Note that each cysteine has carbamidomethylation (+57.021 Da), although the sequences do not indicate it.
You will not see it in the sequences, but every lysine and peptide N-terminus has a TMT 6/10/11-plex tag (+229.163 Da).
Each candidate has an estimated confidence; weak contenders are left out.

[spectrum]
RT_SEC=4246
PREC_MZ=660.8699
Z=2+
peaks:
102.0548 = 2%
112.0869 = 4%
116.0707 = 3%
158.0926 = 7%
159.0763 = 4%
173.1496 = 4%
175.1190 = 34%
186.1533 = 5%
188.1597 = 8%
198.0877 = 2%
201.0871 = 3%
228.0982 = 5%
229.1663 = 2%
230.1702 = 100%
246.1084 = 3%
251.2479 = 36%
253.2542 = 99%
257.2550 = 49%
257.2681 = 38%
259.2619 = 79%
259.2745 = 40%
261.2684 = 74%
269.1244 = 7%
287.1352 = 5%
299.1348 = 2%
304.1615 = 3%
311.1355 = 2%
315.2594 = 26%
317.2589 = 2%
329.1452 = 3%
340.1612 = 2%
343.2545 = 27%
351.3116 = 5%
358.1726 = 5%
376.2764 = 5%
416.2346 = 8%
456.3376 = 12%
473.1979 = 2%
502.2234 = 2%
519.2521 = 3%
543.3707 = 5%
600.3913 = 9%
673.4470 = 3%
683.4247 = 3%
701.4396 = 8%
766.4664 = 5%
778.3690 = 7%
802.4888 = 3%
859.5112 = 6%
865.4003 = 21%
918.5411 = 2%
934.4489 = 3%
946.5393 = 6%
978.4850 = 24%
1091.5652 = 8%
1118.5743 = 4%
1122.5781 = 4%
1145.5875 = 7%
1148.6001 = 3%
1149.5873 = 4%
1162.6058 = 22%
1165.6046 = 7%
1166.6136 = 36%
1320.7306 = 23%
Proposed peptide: IISGTTGSAER, 0.50 or LISGTTGSAER, 0.50
These differ only by I and L, which have the same mass.
Precursor neutral mass: 1319.725 Da
Explained peaks (first sequence): 175.1190 y1, 304.1615 y2, 519.2521 y5, 778.3690 y8, 865.4003 y9, 978.4850 y10, 343.2545 b1, 456.3376 b2, 543.3707 b3, 600.3913 b4, 701.4396 b5, 802.4888 b6, 859.5112 b7, 946.5393 b8, 158.0926 y1-NH3, 287.1352 y2-NH3, 358.1726 y3-NH3, 502.2234 y5-NH3, 683.4247 b5-H2O, 315.2594 a1, 673.4470 a5, 918.5411 a8, 1320.7306 precursor, 228.0982 int(SGT-H2O), 246.1084 int(SGT), 102.0548 immonium E, 112.0869 immonium R-NH3, 230.1702 intact tag

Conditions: Source species: Mytilus galloprovincialis. Sample details: material: oocytes; multiplexed conditions: seawater control, DMSO 1.5 M, ethylene glycol 1.5 M, each cryoprotectant with flash freezing or monitored slow freezing; fraction: 4. Digested with trypsin. MS instrument: LTQ Orbitrap Elite.